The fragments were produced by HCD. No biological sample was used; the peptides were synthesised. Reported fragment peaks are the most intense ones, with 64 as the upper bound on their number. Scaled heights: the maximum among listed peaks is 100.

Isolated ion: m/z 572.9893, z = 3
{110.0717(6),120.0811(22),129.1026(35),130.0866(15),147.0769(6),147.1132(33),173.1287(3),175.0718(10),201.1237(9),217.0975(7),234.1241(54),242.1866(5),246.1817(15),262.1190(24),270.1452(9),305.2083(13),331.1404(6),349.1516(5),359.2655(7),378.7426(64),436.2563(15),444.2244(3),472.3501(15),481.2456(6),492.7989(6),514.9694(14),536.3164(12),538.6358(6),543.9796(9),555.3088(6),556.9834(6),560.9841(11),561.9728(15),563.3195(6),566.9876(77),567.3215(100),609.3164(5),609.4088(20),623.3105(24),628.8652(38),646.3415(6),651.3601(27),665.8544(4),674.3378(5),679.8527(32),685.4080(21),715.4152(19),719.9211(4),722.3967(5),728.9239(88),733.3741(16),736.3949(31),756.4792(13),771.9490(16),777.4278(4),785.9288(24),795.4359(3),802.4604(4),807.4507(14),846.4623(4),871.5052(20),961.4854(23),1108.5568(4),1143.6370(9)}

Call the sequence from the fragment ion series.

Neutral mass 1715.946 Da (precursor m/z 572.9893, 3+).

Reading the y ions from the C-terminus, with water plus a proton (19.018) as the start:
y1 147.1132: +128.0954 = K
y2 246.1817: +99.0685 = V
y3 359.2655: +113.0838 = L/I
y4 472.3501: +113.0846 = L/I
y5 609.4088: +137.0587 = H
y6 756.4792: +147.0704 = F
y7 871.5052: +115.0260 = D
MH+ exceeds the last y ion by 845.45, corresponding to a gap that this step does not resolve

Reading the b ions from the N-terminus, with a proton (1.007) as the start:
b2 175.0718: +174.0645 = maybe S + S
b 646.3415: +471.2697 = a gap that this step does not resolve
b 733.3741: +87.0326 = S
b 846.4623: +113.0882 = L/I
b 961.4854: +115.0231 = D
b 1108.5568: +147.0714 = F

Sequence with mass gaps: <gap 174.0645><gap 471.2697>SLDFHLLVK. I and L are not distinguished.

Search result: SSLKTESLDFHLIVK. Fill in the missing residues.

- SS: calculated 174.064, observed 174.0645
- LKTE: calculated 471.269, observed 471.2697
The peptide's calculated mass is 1715.946 Da.

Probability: 99%
Annotated peaks: 110.0717 Imm-H, 120.0811 Imm-F, 129.1026 y(1)-H2O, 130.0866 y(1)-NH3, 147.0769 a(2), 147.1132 y(1), 173.1287 int. SL-CO, 175.0718 b(2), 201.1237 int. SL, 242.1866 int. LK, 246.1817 y(2), 270.1452 b(3)-H2O, 305.2083 y(5)^2+, 359.2655 y(3), 378.7426 y(6)^2+, 436.2563 y(7)^2+, 472.3501 y(4), 481.2456 b(9)^2+, 492.7989 y(8)^2+, 514.9694 y(13)^3+, 536.3164 y(9)^2+, 543.9796 y(14)^3+, 566.9876 parent-H2O^3+, 567.3215 parent-H2O^3+ 13C, 609.4088 y(5), 623.3105 b(11)^2+, 646.3415 b(6), 651.3601 y(11)^2+, 679.8527 b(12)^2+, 733.3741 b(7), 736.3949 b(13)^2+, 756.4792 y(6), 771.9490 y(13)^2+, 785.9288 b(14)^2+, 846.4623 b(8), 871.5052 y(7), 961.4854 b(9), 1108.5568 b(10)